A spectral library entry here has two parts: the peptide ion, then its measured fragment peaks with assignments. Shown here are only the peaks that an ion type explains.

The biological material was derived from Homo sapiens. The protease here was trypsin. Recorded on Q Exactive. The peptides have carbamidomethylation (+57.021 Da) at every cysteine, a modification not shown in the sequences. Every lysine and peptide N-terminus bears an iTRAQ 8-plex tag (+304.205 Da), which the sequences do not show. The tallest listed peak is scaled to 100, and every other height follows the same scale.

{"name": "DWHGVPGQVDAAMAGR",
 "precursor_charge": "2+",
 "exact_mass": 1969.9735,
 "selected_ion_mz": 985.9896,
 "peak_list": [[104.053, 2, "immonium M"], [110.072, 11, "immonium H"], [112.087, 3, "immonium R-NH3"], [157.097, 2, "internal GV"], [158.092, 5, "y1-NH3"], [159.092, 2, "immonium W"], [175.119, 14, "y1"], [195.088, 3, "internal HG"], [215.113, 2, "y2-NH3"], [232.141, 4, "y2"], [258.107, 2, "internal DAA"], [274.122, 3, "internal AAM"], [283.140, 9, "internal PGQ"], [286.150, 4, "y3-NH3"], [294.156, 2, "internal HGV"], [303.176, 4, "y3"], [324.146, 6, "internal WH"], [381.167, 4, "internal WHG"], [382.209, 5, "internal VPGQ"], [417.193, 1, "y4-NH3"], [420.236, 100, "b1"], [434.210, 4, "y4"], [479.225, 2, "y10-H2O++"], [497.238, 7, "internal PGQVD"], [505.257, 4, "y5"], [576.292, 61, "y6"], [578.322, 15, "a2"], [591.305, 2, "b8++"], [606.315, 19, "b2"], [674.297, 2, "y7-NH3"], [691.319, 5, "y7"], [698.353, 4, "b10++"], [715.381, 16, "a3"], [725.363, 2, "b3-H2O"], [733.869, 1, "b11++"], [743.374, 14, "b3"], [769.386, 2, "b12++"], [772.400, 1, "a4"], [782.385, 4, "b4-H2O"], [790.384, 4, "y8"], [800.396, 30, "b4"], [871.470, 15, "a5"], [899.463, 20, "b5"], [975.465, 4, "y10"], [1054.510, 3, "y11-H2O"], [1055.502, 4, "y11-NH3"], [1072.521, 57, "y11"], [1171.591, 4, "y12"], [1228.610, 23, "y13"], [1365.668, 11, "y14"], [1551.756, 10, "y15"]]}
P(correct): 0.99

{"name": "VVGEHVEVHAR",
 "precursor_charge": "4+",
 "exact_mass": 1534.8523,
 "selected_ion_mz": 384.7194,
 "peak_list": [[102.055, 4, "immonium E"], [110.072, 100, "immonium H"], [158.093, 3, "y1-NH3"], [175.119, 20, "y1"], [192.111, 4, "y3++"], [246.156, 11, "y2"], [306.120, 8, "internal GEH-H2O"], [324.130, 13, "internal GEH"], [366.185, 8, "y3-NH3"], [376.288, 4, "a1"], [404.277, 22, "b1"], [423.199, 5, "internal VGEH"], [424.233, 8, "y7++"], [465.249, 4, "internal HVEV"], [482.284, 14, "y4"], [517.263, 4, "y9++"], [593.316, 3, "y5-H2O"], [611.326, 32, "y5"], [710.394, 25, "y6"], [847.457, 3, "y7"]]}
P(correct): 0.99